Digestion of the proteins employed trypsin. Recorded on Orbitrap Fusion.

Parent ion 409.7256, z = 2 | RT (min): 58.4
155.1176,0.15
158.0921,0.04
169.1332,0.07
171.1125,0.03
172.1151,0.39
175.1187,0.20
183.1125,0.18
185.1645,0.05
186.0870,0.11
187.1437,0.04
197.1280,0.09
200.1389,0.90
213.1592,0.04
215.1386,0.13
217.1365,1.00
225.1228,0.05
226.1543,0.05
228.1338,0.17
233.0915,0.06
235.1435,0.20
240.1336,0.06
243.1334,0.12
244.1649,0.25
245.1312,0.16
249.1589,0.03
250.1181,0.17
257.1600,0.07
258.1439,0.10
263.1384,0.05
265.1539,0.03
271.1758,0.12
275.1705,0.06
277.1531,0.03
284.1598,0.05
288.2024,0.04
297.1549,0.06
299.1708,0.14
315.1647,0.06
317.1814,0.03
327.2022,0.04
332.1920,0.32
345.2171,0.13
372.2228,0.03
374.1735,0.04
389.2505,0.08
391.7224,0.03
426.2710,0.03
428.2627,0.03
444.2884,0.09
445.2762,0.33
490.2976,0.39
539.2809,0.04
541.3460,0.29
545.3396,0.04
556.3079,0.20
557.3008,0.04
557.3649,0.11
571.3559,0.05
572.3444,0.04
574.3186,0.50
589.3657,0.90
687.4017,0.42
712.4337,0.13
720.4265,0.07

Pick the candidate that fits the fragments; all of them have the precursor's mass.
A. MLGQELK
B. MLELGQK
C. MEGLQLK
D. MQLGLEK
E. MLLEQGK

MLELGQK (B).

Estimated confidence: near certain
Peaks accounted for: 217.14: a(2) | 245.13: b(2) | 257.16: y(2)-H2O | 258.14: y(2)-NH3 | 275.17: y(2) | 299.17: int(LGQ) | 315.16: y(3)-NH3 | 332.19: y(3) | 374.17: b(3) | 445.28: y(4) | 556.31: y(5)-H2O | 574.32: y(5) | 687.40: y(6)
Apparently also in the isolation window: NIVTTIR (2+, m/z 408.75): 175.12: y(1) | 228.13: b(2) | 288.20: y(2) | 327.20: b(3) | 389.25: y(3) | 490.30: y(4) | 589.37: y(5)